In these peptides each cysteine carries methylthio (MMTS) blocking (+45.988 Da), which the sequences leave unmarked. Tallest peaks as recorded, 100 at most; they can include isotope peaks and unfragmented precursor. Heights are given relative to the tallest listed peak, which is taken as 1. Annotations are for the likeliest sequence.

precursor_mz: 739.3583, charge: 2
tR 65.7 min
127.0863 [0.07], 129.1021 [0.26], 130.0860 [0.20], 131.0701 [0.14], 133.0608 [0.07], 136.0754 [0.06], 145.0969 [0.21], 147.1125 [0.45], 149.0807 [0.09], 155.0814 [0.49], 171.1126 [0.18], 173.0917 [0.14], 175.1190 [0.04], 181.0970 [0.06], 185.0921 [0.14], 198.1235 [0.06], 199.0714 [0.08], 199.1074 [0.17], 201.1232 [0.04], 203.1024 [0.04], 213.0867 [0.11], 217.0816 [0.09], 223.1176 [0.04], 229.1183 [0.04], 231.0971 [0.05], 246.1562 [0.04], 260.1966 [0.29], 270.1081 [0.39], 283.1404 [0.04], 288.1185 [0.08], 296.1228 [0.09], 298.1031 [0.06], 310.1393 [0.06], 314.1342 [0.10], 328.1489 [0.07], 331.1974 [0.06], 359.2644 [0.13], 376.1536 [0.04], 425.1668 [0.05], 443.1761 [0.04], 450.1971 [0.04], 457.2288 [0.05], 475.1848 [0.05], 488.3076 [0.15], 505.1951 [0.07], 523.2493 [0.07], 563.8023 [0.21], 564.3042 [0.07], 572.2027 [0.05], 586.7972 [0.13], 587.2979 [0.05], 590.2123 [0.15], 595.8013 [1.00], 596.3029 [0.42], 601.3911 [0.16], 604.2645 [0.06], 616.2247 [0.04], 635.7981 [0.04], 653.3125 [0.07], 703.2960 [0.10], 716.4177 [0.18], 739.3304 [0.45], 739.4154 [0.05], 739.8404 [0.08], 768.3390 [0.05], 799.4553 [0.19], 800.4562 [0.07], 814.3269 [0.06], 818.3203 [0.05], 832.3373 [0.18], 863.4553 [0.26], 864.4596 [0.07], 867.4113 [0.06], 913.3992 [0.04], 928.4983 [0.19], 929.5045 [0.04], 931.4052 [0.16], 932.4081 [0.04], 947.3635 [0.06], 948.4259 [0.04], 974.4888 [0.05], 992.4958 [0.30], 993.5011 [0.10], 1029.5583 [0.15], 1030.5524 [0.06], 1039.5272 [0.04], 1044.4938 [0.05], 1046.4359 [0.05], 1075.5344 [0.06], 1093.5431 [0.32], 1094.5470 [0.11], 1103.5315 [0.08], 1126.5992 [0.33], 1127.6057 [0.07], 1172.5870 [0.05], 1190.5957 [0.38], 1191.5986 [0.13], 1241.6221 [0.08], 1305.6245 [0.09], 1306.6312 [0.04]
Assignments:
595.8013: y10++
155.0814: b2-H2O
147.1125: y1
596.3029: y10++ 13C
270.1081: b3-H2O
1190.5957: y10
1126.5992: y10-CH4SO
1093.5431: y9
992.4958: y8
260.1966: y2
129.1021: y1-H2O
863.4553: y7
563.8023: y10-CH4SO++
145.0969: a2
130.0860: y1-NH3
928.4983: y8-CH4SO
799.4553: y7-CH4SO
171.1126: int. PT-CO
716.4177: y6
199.1074: int. PT
601.3911: y5
590.2123: int. PTEM(ox)D
488.3076: y4
185.0921: int. DP-CO
173.0917: b2
586.7972: y10-H2O++
1191.5986: y10 13C
359.2644: y3
1094.5470: y9 13C
213.0867: int. DP
314.1342: int. TDP
993.5011: y8 13C
703.2960: int. PTEM(ox)DI
1305.6245: y11
217.0816: int. TD
296.1228: int. TDP-H2O
1241.6221: y11-CH4SO
288.1185: b3
199.0714: int. TD-H2O
505.1951: int. EM(ox)DI
564.3042: y10-CH4SO++ 13C
800.4562: y7-CH4SO 13C
653.3125: y11++
328.1489: int. PTE
864.4596: y7 13C
1127.6057: y10-CH4SO 13C
181.0970: int. PT-H2O
310.1393: int. PTE-H2O
1075.5344: y9-H2O
231.0971: int. TE
1172.5870: y10-H2O
974.4888: y8-H2O
457.2288: int. DIEV
587.2979: y10-H2O++ 13C
475.1848: int. PTEM(ox)
443.1761: int. DPTE
203.1024: int. TE-CO
201.1232: int. DI-CO
376.1536: int. M(ox)DI
229.1183: int. DI
929.5045: y8-CH4SO 13C
1306.6312: y11 13C
Putative peptide: ATDPTEM(ox)DIEVIK
Certainty: 99%
Mods: oxidation on M7
Mass error: +0.2 ppm
Share of listed intensity explained: 77%
From protein: ADF-H domain-containing protein (AXG93_2727s1120, A0A176VEX0)
Species: Marchantia polymorpha
Measured neutral mass: 1476.702 Da
Peptide ends: one end was not made by the enzyme
Residues the ladder does not order: A1-T2

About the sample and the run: The sample was obtained from Marchantia polymorpha. Digestion was done with trypsin. How were the spectra acquired? On Orbitrap Exploris 480, using HCD.